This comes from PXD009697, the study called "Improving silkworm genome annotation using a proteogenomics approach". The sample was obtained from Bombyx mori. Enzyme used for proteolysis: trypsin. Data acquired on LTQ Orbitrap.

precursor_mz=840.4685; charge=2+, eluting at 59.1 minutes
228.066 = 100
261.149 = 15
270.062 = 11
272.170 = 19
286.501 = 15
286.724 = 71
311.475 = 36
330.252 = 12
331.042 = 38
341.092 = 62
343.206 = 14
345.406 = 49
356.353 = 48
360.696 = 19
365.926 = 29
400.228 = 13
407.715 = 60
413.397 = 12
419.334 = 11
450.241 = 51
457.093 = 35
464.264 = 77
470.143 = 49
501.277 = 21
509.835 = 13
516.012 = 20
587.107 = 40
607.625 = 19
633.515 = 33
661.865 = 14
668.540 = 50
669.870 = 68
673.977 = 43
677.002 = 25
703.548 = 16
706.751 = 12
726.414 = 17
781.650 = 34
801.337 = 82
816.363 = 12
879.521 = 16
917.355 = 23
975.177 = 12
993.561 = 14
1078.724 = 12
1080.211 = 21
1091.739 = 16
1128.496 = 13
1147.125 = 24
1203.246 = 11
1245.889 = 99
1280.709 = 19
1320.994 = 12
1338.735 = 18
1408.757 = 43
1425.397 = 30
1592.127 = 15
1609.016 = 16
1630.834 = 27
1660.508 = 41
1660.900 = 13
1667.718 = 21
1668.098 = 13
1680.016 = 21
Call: N(+0.98)ILPVEVLNSVTGAPR (prob. 0.75) / other (prob. 0.25)
Neutral mass: 1678.922 Da
Assignments: 272.170 -> y2, 343.206 -> y3, 400.228 -> y4, 501.277 -> y5, 1338.735 -> y13, 669.870 -> y13++, 726.414 -> y14++, 879.521 -> b8, 993.561 -> b9, 1280.709 -> b12, 1408.757 -> b14